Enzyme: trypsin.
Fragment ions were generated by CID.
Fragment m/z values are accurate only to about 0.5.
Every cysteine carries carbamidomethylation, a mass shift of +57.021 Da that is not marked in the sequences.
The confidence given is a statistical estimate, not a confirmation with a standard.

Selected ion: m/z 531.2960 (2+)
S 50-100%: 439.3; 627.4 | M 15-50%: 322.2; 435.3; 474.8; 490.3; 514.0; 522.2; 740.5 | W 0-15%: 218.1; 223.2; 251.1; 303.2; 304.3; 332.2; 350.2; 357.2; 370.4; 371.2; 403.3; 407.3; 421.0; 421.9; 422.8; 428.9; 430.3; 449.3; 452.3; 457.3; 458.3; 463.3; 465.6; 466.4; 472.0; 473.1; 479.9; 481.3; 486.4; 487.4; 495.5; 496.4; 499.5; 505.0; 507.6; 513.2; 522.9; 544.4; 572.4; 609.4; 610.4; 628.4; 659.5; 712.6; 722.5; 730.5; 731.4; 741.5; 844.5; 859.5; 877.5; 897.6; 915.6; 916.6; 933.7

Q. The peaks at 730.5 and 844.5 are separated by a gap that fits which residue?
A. The difference is 114.0, which corresponds to asparagine (N), residue mass 114.0.

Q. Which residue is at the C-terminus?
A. Lysine, K.

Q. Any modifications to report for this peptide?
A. No modification to report.

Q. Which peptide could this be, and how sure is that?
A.
1. IAHLHSANAK, probability 99%

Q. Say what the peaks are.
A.
b3-H2O+ 304.3
b3+ 322.2
y3+ 332.2
y4+ 403.3
a4+ 407.3
y8-H2O++ 430.3
b4+ 435.3
y8++ 439.3
y9++ 474.8
y5+ 490.3
prec-H2O++ 522.2
a5+ 544.4
b5+ 572.4
y6-H2O+ 609.4
y6+ 627.4
y6+ isotope 628.4
b6+ 659.5
b7-H2O+ 712.6
b7+ 730.5
y7+ 740.5
y7+ isotope 741.5
b8+ 844.5
y8+ 877.5
b9+ 915.6
b9+ isotope 916.6

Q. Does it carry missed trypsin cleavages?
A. No.

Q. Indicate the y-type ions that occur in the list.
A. y3, y4, y5, y6, y7, y8 and y9.

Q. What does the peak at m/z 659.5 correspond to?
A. The annotation at m/z 659.5 is b6+, which stands for the first 6 residues (IAHLHS), charge 1+.

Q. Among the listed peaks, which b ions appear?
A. b3, b4, b5, b6, b7, b8 and b9.